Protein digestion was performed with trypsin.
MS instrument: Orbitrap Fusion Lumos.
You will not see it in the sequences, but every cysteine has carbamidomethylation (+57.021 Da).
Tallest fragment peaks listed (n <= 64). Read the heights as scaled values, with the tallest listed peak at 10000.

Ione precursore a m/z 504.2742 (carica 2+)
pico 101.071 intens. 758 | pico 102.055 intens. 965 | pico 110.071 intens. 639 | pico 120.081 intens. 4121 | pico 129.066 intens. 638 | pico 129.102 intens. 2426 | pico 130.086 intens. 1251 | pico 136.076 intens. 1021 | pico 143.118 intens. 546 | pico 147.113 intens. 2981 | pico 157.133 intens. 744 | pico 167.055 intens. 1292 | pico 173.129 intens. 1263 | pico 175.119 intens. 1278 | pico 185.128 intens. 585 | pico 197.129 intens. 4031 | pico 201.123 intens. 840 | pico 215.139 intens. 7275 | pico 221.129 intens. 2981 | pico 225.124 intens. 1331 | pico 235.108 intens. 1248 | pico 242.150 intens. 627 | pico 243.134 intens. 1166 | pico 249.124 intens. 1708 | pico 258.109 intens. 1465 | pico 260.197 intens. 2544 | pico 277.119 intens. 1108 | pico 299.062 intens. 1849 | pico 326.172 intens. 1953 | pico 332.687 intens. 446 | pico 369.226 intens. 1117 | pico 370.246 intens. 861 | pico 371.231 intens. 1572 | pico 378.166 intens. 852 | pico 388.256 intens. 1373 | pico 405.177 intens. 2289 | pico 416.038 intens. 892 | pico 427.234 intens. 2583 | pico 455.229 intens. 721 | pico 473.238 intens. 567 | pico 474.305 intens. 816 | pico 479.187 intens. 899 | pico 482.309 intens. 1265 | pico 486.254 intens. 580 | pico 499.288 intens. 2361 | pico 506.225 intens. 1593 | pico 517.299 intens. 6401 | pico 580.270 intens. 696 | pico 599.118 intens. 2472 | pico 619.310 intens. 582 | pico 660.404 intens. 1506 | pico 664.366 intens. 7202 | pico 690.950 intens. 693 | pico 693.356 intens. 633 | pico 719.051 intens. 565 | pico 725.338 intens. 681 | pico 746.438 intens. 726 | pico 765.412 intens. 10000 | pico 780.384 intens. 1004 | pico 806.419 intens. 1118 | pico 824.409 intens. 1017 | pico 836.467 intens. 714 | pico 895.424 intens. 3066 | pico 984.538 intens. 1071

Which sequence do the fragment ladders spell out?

The precursor at m/z 504.2742, charge 2+, has a neutral mass of 1006.534 Da.

y series, C-terminal end first, starting from the mass of water plus a proton (19.018):
y1 147.113: +128.095 = K
y2 260.197: +113.084 = L/I
y3 388.256: +128.059 = Q
y4 517.299: +129.043 = E
y5 664.366: +147.067 = F
y6 765.412: +101.046 = T
Step from the last y ion to MH+: 242.13 = maybe E + L/I, or K + N; order not shown

Partial sequence: [242.13]TFEQLK. Leu and Ile weigh the same, so both are written L.

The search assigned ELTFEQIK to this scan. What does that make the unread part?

242.13: EL, 242.127 by calculation
Calculated mass 1006.534 Da; observed 1006.534 Da.

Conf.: almost certain
Peaks accounted for:
mz,ion
101.071,imm Q
102.055,a1
120.081,imm F
129.102,y1-H2O
130.086,y1-NH3
147.113,y1
215.139,a2
221.129,TF-CO internal
225.124,b2-H2O
242.150,QI internal
243.134,b2
249.124,TF internal
258.109,EQ internal
260.197,y2
277.119,FE internal
326.172,b3-H2O
332.687,y5^2
370.246,y3-H2O
371.231,y3-NH3
378.166,TFE internal
388.256,y3
405.177,FEQ internal
473.238,b4-H2O
499.288,y4-H2O
506.225,TFEQ internal
517.299,y4
664.366,y5
765.412,y6